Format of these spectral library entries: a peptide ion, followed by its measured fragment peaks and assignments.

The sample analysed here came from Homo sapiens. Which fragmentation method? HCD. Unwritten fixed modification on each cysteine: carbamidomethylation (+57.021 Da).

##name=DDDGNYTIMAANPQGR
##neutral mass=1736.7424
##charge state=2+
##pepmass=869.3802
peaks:
[110.071,6]
[129.102,7]
[136.076,8] immonium Y
[175.119,13] y1
[197.129,16]
[209.103,10]
[226.118,10] internal PQ
[231.061,8] b2
[255.145,50]
[272.172,32]
[280.166,9]
[287.098,9] internal DGN
[298.176,28]
[346.088,6] b3
[368.229,12]
[369.250,7]
[379.234,20]
[385.254,8]
[397.243,24]
[440.226,15] y4-NH3
[448.255,7]
[457.251,45] y4
[466.266,65]
[472.132,6]
[484.277,34]
[500.125,9] b5-NH3
[517.152,10] b5
[571.294,22] y5
[579.350,19]
[642.332,31] y6
[680.217,7] b6
[713.368,50] y7
[746.228,9]
[763.253,7] b7-H2O
[824.497,17]
[844.409,100] y8
[850.516,13]
[957.494,54] y9
[1058.542,75] y10
[1221.606,25] y11
END
Conf.: 99%